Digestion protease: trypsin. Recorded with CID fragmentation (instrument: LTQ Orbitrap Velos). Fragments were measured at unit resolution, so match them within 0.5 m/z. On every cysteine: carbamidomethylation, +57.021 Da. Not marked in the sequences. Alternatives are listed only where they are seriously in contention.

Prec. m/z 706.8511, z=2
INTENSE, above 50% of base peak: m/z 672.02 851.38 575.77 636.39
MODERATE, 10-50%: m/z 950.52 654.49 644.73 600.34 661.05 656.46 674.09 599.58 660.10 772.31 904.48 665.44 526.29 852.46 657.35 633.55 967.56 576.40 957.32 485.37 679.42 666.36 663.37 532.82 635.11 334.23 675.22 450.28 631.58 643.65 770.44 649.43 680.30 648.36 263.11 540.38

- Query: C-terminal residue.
  The residue is arginine (R).

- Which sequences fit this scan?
  FDAEVSQWK[Label:13C(6)15N(2)]ER[Label:13C(6)15N(4)], confident

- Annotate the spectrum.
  {"y3": 450.28, "y4": 636.39, "y6": 851.38, "y7": 950.52, "y8(2+)": 540.38, "y9(2+)": 575.77, "y10(2+)": 633.55, "b2": 263.11, "b3": 334.23, "b6": 649.43, "y6 iso1": 852.46}